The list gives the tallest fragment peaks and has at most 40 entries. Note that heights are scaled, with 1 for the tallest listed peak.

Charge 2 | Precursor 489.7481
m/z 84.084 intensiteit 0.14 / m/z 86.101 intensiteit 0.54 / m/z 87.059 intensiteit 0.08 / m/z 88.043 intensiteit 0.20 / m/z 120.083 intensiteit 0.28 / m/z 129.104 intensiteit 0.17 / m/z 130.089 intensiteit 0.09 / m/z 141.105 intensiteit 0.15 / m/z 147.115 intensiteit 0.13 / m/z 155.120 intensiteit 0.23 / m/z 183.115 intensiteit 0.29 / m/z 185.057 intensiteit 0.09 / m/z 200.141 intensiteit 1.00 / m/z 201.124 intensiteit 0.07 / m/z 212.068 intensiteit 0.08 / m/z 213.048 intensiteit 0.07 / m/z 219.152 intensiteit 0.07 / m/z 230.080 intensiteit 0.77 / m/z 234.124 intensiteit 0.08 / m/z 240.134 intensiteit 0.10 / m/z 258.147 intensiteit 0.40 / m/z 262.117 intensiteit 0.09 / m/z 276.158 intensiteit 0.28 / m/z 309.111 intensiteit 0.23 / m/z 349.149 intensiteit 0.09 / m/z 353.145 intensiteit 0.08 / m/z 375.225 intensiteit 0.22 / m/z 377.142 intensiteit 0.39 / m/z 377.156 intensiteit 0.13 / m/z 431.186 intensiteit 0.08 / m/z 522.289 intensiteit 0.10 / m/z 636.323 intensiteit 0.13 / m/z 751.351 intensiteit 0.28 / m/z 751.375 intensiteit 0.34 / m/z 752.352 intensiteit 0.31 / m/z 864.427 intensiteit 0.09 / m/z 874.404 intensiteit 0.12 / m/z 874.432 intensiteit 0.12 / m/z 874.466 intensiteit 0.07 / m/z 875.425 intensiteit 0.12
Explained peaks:
- 147.115: y1
- 276.158: y2
- 375.225: y3
- 522.289: y4
- 636.323: y5
- 751.351: y6
- 258.147: y2-H2O
- 200.141: a2
- 377.142: int(DNF)
- 120.083: Imm-F
Possible sequences:
1. NIDNFVEK, probability 99%
PTMs: none; Calculated monoisotopic mass: 977.4818 Da

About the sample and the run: Recorded for this sample: organism: Helicobacter pylori. Digestion enzyme: trypsin.